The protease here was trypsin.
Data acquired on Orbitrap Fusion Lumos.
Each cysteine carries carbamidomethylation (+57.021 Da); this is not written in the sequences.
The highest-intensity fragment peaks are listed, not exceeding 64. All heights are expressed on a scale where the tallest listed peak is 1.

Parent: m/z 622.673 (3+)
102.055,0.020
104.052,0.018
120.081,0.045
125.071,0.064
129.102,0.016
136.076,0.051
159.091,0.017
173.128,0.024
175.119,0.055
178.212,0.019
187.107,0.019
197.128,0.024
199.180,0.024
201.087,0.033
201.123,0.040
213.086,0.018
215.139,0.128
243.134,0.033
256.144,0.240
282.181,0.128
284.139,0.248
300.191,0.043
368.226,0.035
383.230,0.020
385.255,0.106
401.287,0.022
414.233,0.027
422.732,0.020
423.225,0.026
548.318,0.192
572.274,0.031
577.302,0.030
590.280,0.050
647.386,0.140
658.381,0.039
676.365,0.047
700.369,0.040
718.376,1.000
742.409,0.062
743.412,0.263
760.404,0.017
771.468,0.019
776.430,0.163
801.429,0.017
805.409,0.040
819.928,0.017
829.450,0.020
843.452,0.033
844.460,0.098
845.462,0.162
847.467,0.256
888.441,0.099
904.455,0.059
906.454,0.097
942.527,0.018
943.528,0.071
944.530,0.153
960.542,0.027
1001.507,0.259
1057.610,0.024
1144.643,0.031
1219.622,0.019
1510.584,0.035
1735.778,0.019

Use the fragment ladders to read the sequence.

The neutral mass is 1864.997 Da for the 3+ precursor at m/z 622.673.

y series | from C-terminus | start H2O + H+ (19.018):
y1 175.119: +156.101 = R
y3 385.255: +210.136 = a gap that could be L/I + P
y4 548.318: +163.063 = Y
y5 647.386: +99.068 = V
y6 776.430: +129.044 = E
y7 847.467: +71.037 = A
y8 960.542: +113.075 = L/I
Step from the last y ion to MH+: 905.46 = a gap (residues unknown)

b series, N-terminal residue first, counted from a proton (1.007):
b ion 414.233: +413.226 = a gap (residues unknown)
b ion 577.302: +163.069 = Y
b ion 676.365: +99.063 = V
b ion 805.409: +129.044 = E
b ion 906.454: +101.045 = T
b ion 1219.622: +313.168 = a gap (residues unknown)

Result: {413.226}YVETLAEVY{210.136}R, incomplete where a mass is shown. Read L as L or I.

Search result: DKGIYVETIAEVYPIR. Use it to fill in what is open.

413.226 Da is DKGI, whose residues add up to 413.227.
210.136 Da is PI, whose residues add up to 210.137.
The peptide's calculated mass is 1864.993 Da.

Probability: 99%
Assigned peaks:
- 102.055: imm(E)
- 136.076: imm(Y)
- 175.119: y1+
- 197.128: internal TI-H2O
- 201.087: internal AE
- 215.139: internal TI
- 368.226: y3-NH3+
- 385.255: y3+
- 414.233: b4+
- 548.318: y4+
- 577.302: b5+
- 647.386: y5+
- 676.365: b6+
- 718.376: y12-NH3++
- 776.430: y6+
- 805.409: b7+
- 829.450: y7-H2O+
- 847.467: y7+
- 888.441: b8-H2O+
- 906.454: b8+
- 943.528: y8-NH3+
- 960.542: y8+
- 1219.622: b11+